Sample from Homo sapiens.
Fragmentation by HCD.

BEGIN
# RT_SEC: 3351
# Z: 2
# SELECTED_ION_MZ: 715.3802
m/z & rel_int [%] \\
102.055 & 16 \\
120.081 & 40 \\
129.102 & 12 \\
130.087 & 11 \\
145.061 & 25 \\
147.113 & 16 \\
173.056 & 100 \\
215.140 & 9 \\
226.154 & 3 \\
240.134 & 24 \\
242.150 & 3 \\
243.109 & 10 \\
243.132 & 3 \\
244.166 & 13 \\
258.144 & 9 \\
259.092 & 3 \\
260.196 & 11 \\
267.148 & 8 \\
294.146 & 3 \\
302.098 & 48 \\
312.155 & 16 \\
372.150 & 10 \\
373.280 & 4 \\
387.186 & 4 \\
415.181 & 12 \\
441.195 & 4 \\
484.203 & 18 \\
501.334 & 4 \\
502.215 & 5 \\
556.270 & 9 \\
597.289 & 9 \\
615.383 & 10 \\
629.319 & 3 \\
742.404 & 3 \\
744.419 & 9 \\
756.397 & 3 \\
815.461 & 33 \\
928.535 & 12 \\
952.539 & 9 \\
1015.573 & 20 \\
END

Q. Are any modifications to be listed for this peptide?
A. Yep: carbamylation on the N-terminus.

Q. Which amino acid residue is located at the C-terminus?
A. Lysine (K).

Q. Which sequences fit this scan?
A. (+43.01)-EELSLAENQLLK, near certain, 99%

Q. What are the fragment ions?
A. 102.055 -> imm(E); 129.102 -> y1-H2O; 130.087 -> y1-NH3; 145.061 -> a1; 147.113 -> y1; 173.056 -> b1; 215.140 -> internal-EL-CO; 242.150 -> internal-QL; 243.109 -> internal-NQ; 243.132 -> internal-EL; 260.196 -> y2; 302.098 -> b2; 372.150 -> internal-ENQ; 373.280 -> y3; 387.186 -> a3; 415.181 -> b3; 484.203 -> b4-H2O; 501.334 -> y4; 502.215 -> b4; 597.289 -> b5-H2O; 615.383 -> y5; 744.419 -> y6; 815.461 -> y7; 928.535 -> y8; 1015.573 -> y9

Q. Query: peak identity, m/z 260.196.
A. m/z 260.196 is assigned as y2, that is, the last 2 residues (LK), charge 1+.

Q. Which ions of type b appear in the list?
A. b1, b2, b3 and b4.

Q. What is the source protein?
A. Mimecan (OGN, P20774), residues 170 to 181.